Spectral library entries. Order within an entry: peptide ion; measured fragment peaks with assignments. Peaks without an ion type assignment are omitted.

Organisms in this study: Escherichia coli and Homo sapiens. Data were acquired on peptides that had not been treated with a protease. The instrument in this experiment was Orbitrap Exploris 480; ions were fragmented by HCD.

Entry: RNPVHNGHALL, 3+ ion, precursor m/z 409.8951
- 110.071/39 Imm-H
- 132.102/12 y1
- 245.186/9 y2
- 271.151/25 b2
- 302.668/4 b5++
- 309.131/6 internal HNG
- 359.692/5 b6++
- 380.169/6 internal NGHA
- 388.202/10 b7++
- 439.279/11 a4
- 448.219/7 b8-NH3++
- 456.731/100 b8++
- 467.272/19 b4
- 483.733/5 b9-NH3++
- 492.250/59 b9++
- 604.333/10 b5
- 718.380/6 b6
- 761.404/6 y7
- 775.398/21 b7
How sure: 0.99

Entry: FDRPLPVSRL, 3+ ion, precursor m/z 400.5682
- 120.081/83 Imm-F
- 132.102/19 y1
- 286.183/28 y5++
- 288.202/10 y2
- 375.235/47 y3
- 419.203/29 b3
- 474.304/56 y4
- 516.252/12 b4
- 526.815/28 y9++
- 571.357/100 y5
- 601.348/39 a5
- 629.341/65 b5
How sure: 0.99

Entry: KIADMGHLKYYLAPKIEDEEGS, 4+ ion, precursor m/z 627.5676
- 110.071/14 Imm-H
- 136.076/24 Imm-Y
- 145.061/100 y2-H2O
- 163.072/93 y2
- 226.155/29 internal PK
- 242.187/11 b2
- 245.077/12 internal ED
- 377.189/10 b7++
- 428.251/12 b4
- 497.779/12 b9++
- 579.310/15 b10++
- 583.310/20 internal PKIED
- 660.842/15 b11++
- 696.367/19 b18+++
- 712.350/28 internal PKIEDE
- 717.385/22 b12++
- 739.390/15 b19+++
- 744.389/14 b13-NH3++
- 752.902/52 b13++
- 801.426/12 b14++
- 866.456/33 b8
- 1504.804/18 b13
How sure: 0.99